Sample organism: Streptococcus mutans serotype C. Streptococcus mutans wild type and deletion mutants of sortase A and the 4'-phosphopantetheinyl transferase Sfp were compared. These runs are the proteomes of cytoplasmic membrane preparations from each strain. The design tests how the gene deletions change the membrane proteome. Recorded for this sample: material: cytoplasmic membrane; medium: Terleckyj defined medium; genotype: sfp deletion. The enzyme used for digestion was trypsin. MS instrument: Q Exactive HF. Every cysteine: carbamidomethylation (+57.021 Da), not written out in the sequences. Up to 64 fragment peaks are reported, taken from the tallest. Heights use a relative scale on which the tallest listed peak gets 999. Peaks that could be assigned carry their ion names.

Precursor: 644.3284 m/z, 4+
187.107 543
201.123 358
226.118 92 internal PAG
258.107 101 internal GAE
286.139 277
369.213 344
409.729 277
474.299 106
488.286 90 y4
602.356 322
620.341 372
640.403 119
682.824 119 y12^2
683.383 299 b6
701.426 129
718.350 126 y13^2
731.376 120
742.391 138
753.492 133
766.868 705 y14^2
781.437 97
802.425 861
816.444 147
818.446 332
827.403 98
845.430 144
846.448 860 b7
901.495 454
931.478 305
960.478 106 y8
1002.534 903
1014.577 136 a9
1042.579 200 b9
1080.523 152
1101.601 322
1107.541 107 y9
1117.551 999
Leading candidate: ILRENGYPVPAGAEFDNKDEALR
Probability correct: 90%
Modifications: none; Formula: C113H176N32O37; Matched intensity: 27%; Backbone bonds with an ion: 8 of 22; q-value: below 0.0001; Source protein: Glutathione biosynthesis bifunctional protein GshAB (gshAB, Q8DW15); Residues: 491-513; Species: Streptococcus mutans